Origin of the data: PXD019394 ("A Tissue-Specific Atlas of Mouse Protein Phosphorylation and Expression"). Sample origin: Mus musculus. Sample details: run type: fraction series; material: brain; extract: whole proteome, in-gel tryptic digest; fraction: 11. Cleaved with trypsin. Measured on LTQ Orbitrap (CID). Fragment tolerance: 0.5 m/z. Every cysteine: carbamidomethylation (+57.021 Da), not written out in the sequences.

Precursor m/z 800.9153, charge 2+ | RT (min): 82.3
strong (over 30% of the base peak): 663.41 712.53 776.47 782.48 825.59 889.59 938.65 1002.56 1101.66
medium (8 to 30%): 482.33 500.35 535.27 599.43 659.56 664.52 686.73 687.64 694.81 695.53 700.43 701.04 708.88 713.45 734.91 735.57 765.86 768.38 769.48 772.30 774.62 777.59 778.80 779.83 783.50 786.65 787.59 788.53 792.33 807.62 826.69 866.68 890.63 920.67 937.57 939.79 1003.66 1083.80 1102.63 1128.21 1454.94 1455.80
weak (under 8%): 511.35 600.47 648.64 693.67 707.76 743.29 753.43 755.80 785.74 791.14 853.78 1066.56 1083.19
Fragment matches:
535.27  y4
663.41  y5
776.47  y6
889.59  y7
1002.56  y8
1101.66  y9
500.35  b5
599.43  b6
712.53  b7
825.59  b8
938.65  b9
1454.94  b13
482.33  b5-18
807.62  b8-18
920.67  b9-18
600.47  b6 M+1
664.52  y5 M+1
713.45  b7 M+1
777.59  y6 M+1
826.69  b8 M+1
890.63  y7 M+1
939.79  b9 M+1
1003.66  y8 M+1
1102.63  y9 M+1
1455.80  b13 M+1
Matches:
1) SDPSIVLLLQCDIQ	99%
Mods: only the fixed ones | Elemental formula: C69H117N17O24S | Calculated mass: 1599.8178 Da | Error: -1.1 ppm | Matched intensity: 61% | Bonds covered: 7 of 13 | Source protein: Visinin-like protein 1 (Vsnl1, P62761) | Protein positions: 177-190 | Specificity: one end was not made by the enzyme